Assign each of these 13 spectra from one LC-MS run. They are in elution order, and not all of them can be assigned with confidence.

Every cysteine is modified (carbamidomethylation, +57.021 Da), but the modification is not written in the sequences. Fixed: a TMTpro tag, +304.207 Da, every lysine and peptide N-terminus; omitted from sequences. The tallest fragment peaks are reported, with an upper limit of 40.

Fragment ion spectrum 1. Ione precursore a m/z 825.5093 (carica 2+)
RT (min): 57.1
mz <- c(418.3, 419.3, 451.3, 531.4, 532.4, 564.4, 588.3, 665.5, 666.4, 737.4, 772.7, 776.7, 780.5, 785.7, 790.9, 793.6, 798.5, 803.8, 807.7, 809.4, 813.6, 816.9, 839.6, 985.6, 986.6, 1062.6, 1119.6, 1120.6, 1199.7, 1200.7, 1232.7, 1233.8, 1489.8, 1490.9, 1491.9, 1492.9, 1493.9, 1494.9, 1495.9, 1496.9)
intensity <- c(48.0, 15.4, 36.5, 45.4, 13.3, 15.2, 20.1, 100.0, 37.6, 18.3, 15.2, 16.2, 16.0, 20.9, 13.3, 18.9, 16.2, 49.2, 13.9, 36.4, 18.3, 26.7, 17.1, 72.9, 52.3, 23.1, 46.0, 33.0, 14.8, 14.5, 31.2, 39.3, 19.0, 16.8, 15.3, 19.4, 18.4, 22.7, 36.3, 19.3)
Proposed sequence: ILGPQGN[+0.9840]TIK - 99%
Error: +1.9 ppm
Matched intensity: 57%
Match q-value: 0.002
Protein: KH domain-containing, RNA-binding, signal transduction-associated protein 1 (KHDRBS1, Q07666)
Position in protein: 176-185
Interpreted peaks: 418.3 is b1+ | 419.3 is b1+ M+1 | 451.3 is y1+ | 531.4 is b2+ | 532.4 is b2+ M+1 | 564.4 is y2+ | 588.3 is b3+ | 665.5 is y3+ | 666.4 is y3+ M+1 | 780.5 is y4+ | 813.6 is b5+ | 985.6 is b7+ | 986.6 is b7+ M+1 | 1062.6 is y7+ | 1119.6 is y8+ | 1120.6 is y8+ M+1 | 1199.7 is b9+ | 1232.7 is y9+

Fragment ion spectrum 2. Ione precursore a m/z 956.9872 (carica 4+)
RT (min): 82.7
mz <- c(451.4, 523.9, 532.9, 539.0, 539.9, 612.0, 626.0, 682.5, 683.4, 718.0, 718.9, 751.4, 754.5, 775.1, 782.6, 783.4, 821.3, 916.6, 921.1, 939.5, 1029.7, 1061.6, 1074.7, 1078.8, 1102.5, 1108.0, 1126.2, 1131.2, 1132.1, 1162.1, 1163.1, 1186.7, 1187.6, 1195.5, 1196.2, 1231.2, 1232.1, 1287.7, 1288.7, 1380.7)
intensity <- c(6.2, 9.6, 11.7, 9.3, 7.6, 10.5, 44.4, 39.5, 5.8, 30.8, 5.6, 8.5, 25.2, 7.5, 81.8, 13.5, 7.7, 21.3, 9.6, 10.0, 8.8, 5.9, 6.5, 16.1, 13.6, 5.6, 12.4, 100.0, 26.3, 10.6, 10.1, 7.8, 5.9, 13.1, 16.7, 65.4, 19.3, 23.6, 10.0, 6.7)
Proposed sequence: HFFLSQWIAEPTKEPIVDEDDDVAEER as its M+1 isotope - 90%
Matched intensity: 69%
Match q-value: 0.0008
Protein: Retinal-specific phospholipid-transporting ATPase ABCA4 (ABCA4, P78363)
Position in protein: 1899-1925
Interpreted peaks: 532.9 is b6++ | 626.0 is b7++ | 682.5 is b8++ | 718.0 is b9++ | 751.4 is y13++ | 754.5 is y17+++ | 775.1 is b14+++ | 782.6 is b10++ | 821.3 is y19+++ | 916.6 is b18+++ | 921.1 is y21+++ | 1131.2 is y17++ | 1162.1 is b14++ | 1186.7 is y18-H2O++ | 1195.5 is y18++ | 1231.2 is y19++ | 1287.7 is y20++ | 1380.7 is y21++

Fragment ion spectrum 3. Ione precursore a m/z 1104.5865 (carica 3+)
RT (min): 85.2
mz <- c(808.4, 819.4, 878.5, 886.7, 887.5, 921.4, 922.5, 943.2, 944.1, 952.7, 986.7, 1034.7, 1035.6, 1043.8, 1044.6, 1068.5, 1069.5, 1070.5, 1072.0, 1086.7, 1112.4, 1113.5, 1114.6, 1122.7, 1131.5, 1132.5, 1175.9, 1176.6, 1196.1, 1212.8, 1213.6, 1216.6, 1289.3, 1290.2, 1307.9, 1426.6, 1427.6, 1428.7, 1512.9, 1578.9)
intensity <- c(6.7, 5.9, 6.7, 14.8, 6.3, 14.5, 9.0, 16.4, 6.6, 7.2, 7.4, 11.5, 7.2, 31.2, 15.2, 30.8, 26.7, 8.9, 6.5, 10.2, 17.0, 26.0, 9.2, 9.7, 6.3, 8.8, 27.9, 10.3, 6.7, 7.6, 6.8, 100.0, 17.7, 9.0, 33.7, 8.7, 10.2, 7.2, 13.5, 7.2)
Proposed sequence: NFQNIFPPSATLHLSNIPPSVAEEDLR as its M+1 isotope - 85%
Matched intensity: 27%
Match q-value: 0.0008
Protein: Polypyrimidine tract-binding protein 2 (PTBP2, Q9UKA9)
Position in protein: 446-472
Interpreted peaks: 808.4 is b4+ | 921.4 is b5+ | 922.5 is b5+ M+1 | 943.2 is b14++ | 986.7 is b15++ | 1034.7 is b16-H2O++ | 1043.8 is b16++ | 1068.5 is b6+ | 1112.4 is y10+ | 1196.1 is y22++ | 1426.6 is y13+

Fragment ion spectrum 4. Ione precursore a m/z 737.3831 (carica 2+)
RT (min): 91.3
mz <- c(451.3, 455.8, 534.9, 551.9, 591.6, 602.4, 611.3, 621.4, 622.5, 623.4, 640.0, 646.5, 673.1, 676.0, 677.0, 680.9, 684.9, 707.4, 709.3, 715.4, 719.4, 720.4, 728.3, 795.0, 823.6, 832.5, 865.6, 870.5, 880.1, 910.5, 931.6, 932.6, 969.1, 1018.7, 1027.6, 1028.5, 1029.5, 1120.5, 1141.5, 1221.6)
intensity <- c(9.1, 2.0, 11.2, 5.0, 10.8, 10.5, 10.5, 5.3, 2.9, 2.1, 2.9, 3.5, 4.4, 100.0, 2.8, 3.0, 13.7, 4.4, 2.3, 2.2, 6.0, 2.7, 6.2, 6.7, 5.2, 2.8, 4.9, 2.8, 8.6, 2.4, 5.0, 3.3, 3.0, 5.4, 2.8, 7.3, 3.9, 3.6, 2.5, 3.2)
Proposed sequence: AIAFYSYTFS - 80%
Interpreted peaks: 707.4 is b4+ | 728.3 is prec-H2O++ | 870.5 is b5+ | 1120.5 is b7+ | 1221.6 is b8+

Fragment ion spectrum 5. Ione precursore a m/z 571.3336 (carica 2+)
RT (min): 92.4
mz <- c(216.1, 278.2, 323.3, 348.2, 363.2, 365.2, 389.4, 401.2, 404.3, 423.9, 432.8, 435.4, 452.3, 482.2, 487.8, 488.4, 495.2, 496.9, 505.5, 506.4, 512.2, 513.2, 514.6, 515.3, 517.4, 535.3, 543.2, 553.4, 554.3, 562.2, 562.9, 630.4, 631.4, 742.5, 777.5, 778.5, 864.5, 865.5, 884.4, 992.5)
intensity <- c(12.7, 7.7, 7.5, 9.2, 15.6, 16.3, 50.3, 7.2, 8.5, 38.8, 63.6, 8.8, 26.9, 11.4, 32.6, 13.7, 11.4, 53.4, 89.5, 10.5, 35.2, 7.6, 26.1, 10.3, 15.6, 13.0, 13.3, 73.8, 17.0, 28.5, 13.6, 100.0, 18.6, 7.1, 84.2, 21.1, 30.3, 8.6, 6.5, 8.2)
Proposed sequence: VLIFSQM - 90%; VLLFSQM - 10%
Error: -1.0 ppm
Matched intensity: 40%
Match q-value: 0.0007
Termini: one end was not made by the enzyme
Interpreted peaks, assuming the first: 278.2 is y2+ | 348.2 is y3-NH3+ | 365.2 is y3+ | 404.3 is b1+ | 495.2 is y4-NH3+ | 512.2 is y4+ | 513.2 is y4+ M+1 | 517.4 is b2+ | 562.2 is prec-H2O++ | 630.4 is b3+ | 631.4 is b3+ M+1 | 777.5 is b4+ | 778.5 is b4+ M+1 | 864.5 is b5+ | 865.5 is b5+ M+1 | 992.5 is b6+

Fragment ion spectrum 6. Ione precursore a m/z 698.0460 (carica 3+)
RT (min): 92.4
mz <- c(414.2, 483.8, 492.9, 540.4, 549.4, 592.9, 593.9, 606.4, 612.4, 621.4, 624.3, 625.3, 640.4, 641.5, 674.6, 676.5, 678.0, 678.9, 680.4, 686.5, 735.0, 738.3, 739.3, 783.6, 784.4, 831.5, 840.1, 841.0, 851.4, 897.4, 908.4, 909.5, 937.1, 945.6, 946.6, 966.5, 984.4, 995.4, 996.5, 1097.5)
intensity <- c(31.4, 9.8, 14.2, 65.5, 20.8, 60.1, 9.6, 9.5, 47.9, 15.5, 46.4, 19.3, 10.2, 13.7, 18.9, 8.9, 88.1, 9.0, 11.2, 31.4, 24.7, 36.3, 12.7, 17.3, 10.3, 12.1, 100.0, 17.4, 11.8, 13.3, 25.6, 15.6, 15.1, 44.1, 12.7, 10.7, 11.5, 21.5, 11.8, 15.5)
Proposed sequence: FSTSGLSISGLNPLPNPS - 99%
Error: -0.5 ppm
Matched intensity: 70%
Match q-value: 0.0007
Protein: Alpha-internexin (INA, Q16352)
Position in protein: 407-424
Termini: one end was not made by the enzyme
Interpreted peaks: 414.2 is y4+ | 592.9 is b9++ | 612.4 is b10-H2O++ or a3+ | 621.4 is b10++ | 624.3 is y6+ | 625.3 is y6+ M+1 | 640.4 is b3+ | 678.0 is b11++ | 735.0 is b12++ | 738.3 is y7+ | 739.3 is y7+ M+1 | 783.6 is b13++ | 840.1 is b14++ | 851.4 is y8+ | 897.4 is b6+ | 908.4 is y9+ | 909.5 is y9+ M+1 | 945.6 is b16++ | 966.5 is b7-H2O+ | 984.4 is b7+ | 995.4 is y10+ | 996.5 is y10+ M+1 | 1097.5 is b8+

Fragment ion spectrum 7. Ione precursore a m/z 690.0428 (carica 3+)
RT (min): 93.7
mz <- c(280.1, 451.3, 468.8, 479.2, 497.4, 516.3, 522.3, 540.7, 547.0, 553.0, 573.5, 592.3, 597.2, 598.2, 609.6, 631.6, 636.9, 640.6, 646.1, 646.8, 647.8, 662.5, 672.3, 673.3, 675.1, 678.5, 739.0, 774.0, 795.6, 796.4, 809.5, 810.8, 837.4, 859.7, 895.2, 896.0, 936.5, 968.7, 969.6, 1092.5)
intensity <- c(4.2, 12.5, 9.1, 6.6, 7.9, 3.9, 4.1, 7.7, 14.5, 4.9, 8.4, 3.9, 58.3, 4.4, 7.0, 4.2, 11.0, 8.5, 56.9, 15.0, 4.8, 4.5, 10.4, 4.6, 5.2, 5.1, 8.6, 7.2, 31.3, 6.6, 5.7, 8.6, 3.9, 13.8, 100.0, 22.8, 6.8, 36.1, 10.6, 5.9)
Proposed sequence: FANSLVGVQQQLQAFN - 90%
Error: -0.4 ppm
Matched intensity: 45%
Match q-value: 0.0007
Protein: Spectrin beta chain, non-erythrocytic 1 (SPTBN1, Q01082)
Position in protein: 330-345
Termini: one end was not made by the enzyme
Interpreted peaks: 280.1 is y2+ | 468.8 is b6++ | 479.2 is y4+ | 547.0 is b8++ | 592.3 is y5+ | 675.1 is b10++ | 739.0 is b11++ | 795.6 is b12++ | 837.4 is b5+ | 859.7 is b13++ | 895.2 is b14++ | 936.5 is b6+ | 968.7 is b15++ | 1092.5 is b8+

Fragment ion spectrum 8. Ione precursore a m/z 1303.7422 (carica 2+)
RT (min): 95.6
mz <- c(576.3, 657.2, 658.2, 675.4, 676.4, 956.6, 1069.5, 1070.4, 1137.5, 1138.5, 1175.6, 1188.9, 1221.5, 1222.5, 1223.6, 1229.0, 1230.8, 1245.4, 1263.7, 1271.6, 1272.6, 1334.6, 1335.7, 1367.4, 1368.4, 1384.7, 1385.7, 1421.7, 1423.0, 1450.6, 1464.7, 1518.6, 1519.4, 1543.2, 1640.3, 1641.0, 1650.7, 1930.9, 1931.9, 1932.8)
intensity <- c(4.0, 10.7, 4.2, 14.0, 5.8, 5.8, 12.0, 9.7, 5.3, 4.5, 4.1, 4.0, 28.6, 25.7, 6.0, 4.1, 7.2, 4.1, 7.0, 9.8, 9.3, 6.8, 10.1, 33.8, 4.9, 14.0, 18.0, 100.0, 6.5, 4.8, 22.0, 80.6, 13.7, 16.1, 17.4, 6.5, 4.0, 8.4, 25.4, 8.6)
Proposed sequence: GLTVPIASIDIPSGWDVEK as its M+1 isotope - 90%
Matched intensity: 29%
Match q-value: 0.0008
Protein: NAD(P)H-hydrate epimerase (NAXE, Q8NCW5)
Position in protein: 209-227
Interpreted peaks: 576.3 is b3+ | 657.2 is b4-H2O+ | 658.2 is b4-H2O+ M+1 | 675.4 is b4+ | 676.4 is b4+ M+1 | 956.6 is b7+ | 1221.5 is y8+ | 1222.5 is y8+ M+1 | 1271.6 is b10+ | 1272.6 is b10+ M+1 | 1334.6 is y9+ | 1384.7 is b11+ | 1464.7 is b12-NH3+ | 1930.9 is y15+

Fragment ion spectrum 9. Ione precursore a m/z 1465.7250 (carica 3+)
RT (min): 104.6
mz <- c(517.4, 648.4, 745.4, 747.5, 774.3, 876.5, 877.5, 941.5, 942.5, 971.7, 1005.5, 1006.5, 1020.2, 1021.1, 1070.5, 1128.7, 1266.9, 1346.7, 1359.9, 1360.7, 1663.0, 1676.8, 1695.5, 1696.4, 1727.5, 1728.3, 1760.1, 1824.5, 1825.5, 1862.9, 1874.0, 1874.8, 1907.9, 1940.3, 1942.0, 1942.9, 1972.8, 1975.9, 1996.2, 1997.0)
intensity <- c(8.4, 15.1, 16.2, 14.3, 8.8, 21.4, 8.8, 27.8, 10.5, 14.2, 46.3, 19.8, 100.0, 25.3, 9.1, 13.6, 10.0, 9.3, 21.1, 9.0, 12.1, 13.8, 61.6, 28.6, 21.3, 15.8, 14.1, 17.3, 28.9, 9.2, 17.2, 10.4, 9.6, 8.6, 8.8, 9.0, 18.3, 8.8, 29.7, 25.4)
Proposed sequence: VLMVEEPSMNLEWLYGCPPPYHTFEEPVYMK as its M+1 isotope - 99%
Matched intensity: 83%
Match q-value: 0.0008
Protein: Cytochrome c oxidase subunit 1 (MT-CO1, P00395)
Position in protein: 482-512
Interpreted peaks: 517.4 is b2+ | 648.4 is b3+ | 745.4 is y3+ | 747.5 is b4+ | 774.3 is b11++ | 876.5 is b5+ | 877.5 is b5+ M+1 | 941.5 is y5+ | 942.5 is y5+ M+1 | 971.7 is y13++ | 1005.5 is b6+ | 1006.5 is b6+ M+1 | 1020.2 is y14++ | 1070.5 is y6+ | 1128.7 is y16++ | 1266.9 is y18++ or b19-H2O++ | 1346.7 is y8+ | 1359.9 is y19++ | 1663.0 is b25++ | 1676.8 is b12+ | 1695.5 is y25++ | 1727.5 is b26++ | 1760.1 is y26++ | 1824.5 is y27++ | 1825.5 is b28++ | 1862.9 is b13+ | 1874.0 is y28++ | 1942.0 is y13+ | 1942.9 is y13+ M+1 | 1972.8 is b30++ | 1975.9 is b14+ | 1996.2 is y30++

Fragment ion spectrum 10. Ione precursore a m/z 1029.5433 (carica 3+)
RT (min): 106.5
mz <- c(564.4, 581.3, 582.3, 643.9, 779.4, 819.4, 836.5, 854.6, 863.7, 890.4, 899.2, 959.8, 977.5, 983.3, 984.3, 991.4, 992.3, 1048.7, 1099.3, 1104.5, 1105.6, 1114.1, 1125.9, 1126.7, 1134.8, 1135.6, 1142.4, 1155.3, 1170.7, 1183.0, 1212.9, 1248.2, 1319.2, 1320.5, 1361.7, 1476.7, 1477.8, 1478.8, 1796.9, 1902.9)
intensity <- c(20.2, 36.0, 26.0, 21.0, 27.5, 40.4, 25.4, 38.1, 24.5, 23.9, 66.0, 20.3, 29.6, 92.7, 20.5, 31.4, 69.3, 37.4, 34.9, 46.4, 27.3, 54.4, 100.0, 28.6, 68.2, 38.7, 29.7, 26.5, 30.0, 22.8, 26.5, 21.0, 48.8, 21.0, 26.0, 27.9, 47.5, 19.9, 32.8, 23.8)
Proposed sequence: SHEILSISDPQTLASVLTAGVQSSLND - 90%
Error: -0.7 ppm
Matched intensity: 51%
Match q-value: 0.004
Protein: Retinol-binding protein 3 (RBP3, P10745)
Position in protein: 58-84
Termini: one end was not made by the enzyme
Interpreted peaks: 643.9 is b9++ | 819.4 is y8+ | 854.6 is b13-H2O++ | 863.7 is b13++ | 890.4 is y9+ | 899.2 is b14++ | 991.4 is y10+ | 992.3 is b16++ | 1048.7 is b17++ | 1099.3 is b18++ | 1104.5 is y11+ | 1105.6 is y11+ M+1 | 1125.9 is b19-H2O++ | 1134.8 is b19++ | 1212.9 is b21++ | 1320.5 is b23++ | 1361.7 is y14+ | 1796.9 is b14+

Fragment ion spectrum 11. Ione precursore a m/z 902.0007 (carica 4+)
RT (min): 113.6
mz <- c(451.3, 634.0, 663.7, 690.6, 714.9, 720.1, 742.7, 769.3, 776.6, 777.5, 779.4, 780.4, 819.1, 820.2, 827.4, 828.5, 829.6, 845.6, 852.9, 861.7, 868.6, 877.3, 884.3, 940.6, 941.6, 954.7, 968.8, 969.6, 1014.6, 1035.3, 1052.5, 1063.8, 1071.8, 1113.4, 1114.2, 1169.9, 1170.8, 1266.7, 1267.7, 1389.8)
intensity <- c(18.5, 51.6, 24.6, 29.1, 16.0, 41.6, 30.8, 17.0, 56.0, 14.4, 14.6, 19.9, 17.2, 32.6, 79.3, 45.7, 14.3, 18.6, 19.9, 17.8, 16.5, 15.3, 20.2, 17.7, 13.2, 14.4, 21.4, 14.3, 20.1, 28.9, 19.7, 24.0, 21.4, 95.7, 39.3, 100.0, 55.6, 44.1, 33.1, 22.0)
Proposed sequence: HLTEILGEQLLSTTLDGVLPTQLPSPEELR as its M+1 isotope - 90%
Matched intensity: 61%
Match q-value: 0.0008
Protein: 1-phosphatidylinositol 4,5-bisphosphate phosphodiesterase delta-4 (PLCD4, Q9BRC7)
Position in protein: 398-427
Interpreted peaks: 634.0 is y11++ | 663.7 is b9++ | 690.6 is y12++ | 720.1 is b10++ | 776.6 is b11++ | 820.2 is b12++ | 827.4 is y7+ | 828.5 is y7+ M+1 | 940.6 is y8+ | 941.6 is y8+ M+1 | 968.8 is b15-H2O++ | 1035.3 is b16++ | 1063.8 is b17++ | 1113.4 is b18++ | 1169.9 is b19++ | 1266.7 is y11+ | 1267.7 is y11+ M+1

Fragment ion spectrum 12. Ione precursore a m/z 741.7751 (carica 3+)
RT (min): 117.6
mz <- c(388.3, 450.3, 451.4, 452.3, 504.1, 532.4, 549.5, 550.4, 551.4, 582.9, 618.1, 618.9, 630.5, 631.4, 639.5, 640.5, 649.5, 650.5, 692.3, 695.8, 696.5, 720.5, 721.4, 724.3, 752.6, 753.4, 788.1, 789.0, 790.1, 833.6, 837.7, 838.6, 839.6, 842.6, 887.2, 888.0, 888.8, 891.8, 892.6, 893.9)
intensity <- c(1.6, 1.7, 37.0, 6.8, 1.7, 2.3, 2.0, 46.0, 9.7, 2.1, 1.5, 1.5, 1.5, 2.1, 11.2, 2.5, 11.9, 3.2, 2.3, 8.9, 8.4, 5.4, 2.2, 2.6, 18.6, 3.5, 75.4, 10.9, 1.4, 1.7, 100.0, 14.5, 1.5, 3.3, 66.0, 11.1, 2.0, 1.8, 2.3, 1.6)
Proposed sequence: ETSGN[+0.9840]LEQLLLAVVK - 60%; ETSGNLEQ[+0.9840]LLLAVVK - 20%
Interpreted peaks, assuming the first: 451.4 is y1+ | 452.3 is y1+ M+1 | 532.4 is y2-H2O+ | 550.4 is y2+ | 551.4 is y2+ M+1 | 582.9 is b8++ | 631.4 is y3-H2O+ | 639.5 is b9++ | 649.5 is y3+ | 650.5 is y3+ M+1 | 695.8 is b10++ | 720.5 is y4+ | 721.4 is y4+ M+1 | 752.6 is b11++ | 788.1 is b12++ | 837.7 is b13++ | 887.2 is b14++

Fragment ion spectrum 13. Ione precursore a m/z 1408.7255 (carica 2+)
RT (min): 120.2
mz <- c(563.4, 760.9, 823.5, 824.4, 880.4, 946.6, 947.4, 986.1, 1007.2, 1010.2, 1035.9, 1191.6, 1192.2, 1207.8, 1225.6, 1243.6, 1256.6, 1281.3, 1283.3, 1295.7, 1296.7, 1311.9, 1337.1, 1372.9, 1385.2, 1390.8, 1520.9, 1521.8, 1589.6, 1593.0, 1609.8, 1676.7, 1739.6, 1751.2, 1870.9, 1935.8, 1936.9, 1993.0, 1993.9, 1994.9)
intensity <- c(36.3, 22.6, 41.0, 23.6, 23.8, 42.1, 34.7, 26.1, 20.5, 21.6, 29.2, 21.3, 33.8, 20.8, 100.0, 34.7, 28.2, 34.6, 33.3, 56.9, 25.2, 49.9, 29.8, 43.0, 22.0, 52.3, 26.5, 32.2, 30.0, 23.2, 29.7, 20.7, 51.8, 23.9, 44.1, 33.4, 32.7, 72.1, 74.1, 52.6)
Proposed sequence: EEIFGPVMSILSFDTEAEVLER as its M+1 isotope - 90%
Matched intensity: 39%
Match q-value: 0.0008
Protein: 4-trimethylaminobutyraldehyde dehydrogenase (ALDH9A1, P49189)
Position in protein: 390-411
Interpreted peaks: 563.4 is b2+ | 823.5 is b4+ | 824.4 is b4+ M+1 | 880.4 is b5+ | 946.6 is y8+ | 1191.6 is y21++ or y10-NH3+ | 1207.8 is b8+ | 1295.7 is y11+ | 1296.7 is y11+ M+1 | 1520.9 is b11+ | 1521.8 is y13+ | 1935.8 is y17+ | 1936.9 is y17+ M+1 | 1993.0 is y18+ | 1993.9 is y18+ M+1

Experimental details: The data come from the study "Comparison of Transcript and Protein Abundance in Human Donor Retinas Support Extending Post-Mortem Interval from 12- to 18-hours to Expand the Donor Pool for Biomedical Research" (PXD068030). Organism(s): Homo sapiens. The sample: material: retina (macular punch inferior to fovea); mixed in multiplex: post-mortem interval 12 h and 18 h, 7 donors; fraction: high pH fraction 31% acetonitrile. Cleavage enzyme: trypsin. Fragmentation was carried out by CID, with Orbitrap Eclipse as the instrument. Fragment masses are of low resolution, good to about 0.5 m/z.